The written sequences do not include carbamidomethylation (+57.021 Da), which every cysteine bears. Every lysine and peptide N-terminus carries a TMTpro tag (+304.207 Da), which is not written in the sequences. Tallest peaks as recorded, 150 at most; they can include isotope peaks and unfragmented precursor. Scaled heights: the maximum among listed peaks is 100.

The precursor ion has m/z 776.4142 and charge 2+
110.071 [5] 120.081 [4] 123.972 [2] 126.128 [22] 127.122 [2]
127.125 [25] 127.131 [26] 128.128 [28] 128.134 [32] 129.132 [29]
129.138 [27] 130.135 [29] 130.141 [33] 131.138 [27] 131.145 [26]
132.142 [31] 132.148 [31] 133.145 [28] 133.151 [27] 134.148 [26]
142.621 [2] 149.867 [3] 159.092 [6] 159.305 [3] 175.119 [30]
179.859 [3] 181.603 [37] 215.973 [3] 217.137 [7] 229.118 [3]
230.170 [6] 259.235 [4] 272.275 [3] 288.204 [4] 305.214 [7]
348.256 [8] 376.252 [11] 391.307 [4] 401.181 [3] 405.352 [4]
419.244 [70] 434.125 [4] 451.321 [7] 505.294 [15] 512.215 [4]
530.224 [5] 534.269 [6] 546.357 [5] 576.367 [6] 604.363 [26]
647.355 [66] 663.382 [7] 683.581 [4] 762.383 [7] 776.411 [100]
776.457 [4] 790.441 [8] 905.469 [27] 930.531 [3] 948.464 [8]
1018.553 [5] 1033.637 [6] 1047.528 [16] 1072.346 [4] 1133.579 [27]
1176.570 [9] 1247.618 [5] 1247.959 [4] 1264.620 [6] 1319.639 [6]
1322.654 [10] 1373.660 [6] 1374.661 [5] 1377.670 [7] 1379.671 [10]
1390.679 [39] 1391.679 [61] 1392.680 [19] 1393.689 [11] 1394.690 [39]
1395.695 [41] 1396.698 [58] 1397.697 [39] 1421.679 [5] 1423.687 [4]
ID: AEVWDLDMLR
ID confidence: near certain
Modifications: only the fixed ones
Chemical formula: C63[13C]7H111N15[15N]2O20S
Calculated mass: 1550.8088 Da
Bonds covered: 9 of 9
Protein match: Enhancer of mRNA-decapping protein 4 (Edc4, Q3UJB9)
Protein's organism: Mus musculus
Observed mass: 1550.814 Da
Order not fixed by the main ion series: none
Ions assigned:
126.128	reporter
127.122	reporter
127.125	reporter
127.131	reporter
128.128	reporter
128.134	reporter
129.132	reporter
129.138	reporter
130.135	reporter
130.141	reporter
131.138	reporter
131.145	reporter
132.142	reporter
132.148	reporter
133.145	reporter
133.151	reporter
134.148	reporter
159.092	Imm-W
175.119	y1
229.118	internal EV
288.204	y2
305.214	intact tag
348.256	a1
376.252	b1
401.181	internal VWD
419.244	y3
505.294	b2
530.224	internal EVWD
534.269	y4
576.367	a3
604.363	b3
647.355	y5
762.383	y6
776.411	prec^2+
790.441	b4
905.469	b5
948.464	y7
1018.553	b6
1047.528	y8
1133.579	b7
1176.570	y9
1264.620	b8

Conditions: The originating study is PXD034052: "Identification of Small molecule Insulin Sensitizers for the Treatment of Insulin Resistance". Species sampled: Mus musculus. The sample: multiplex: pooled TMTpro-16plex channels of mixed experimental conditions. For digestion, trypsin was used. Instrument and fragmentation method: Orbitrap Eclipse, HCD.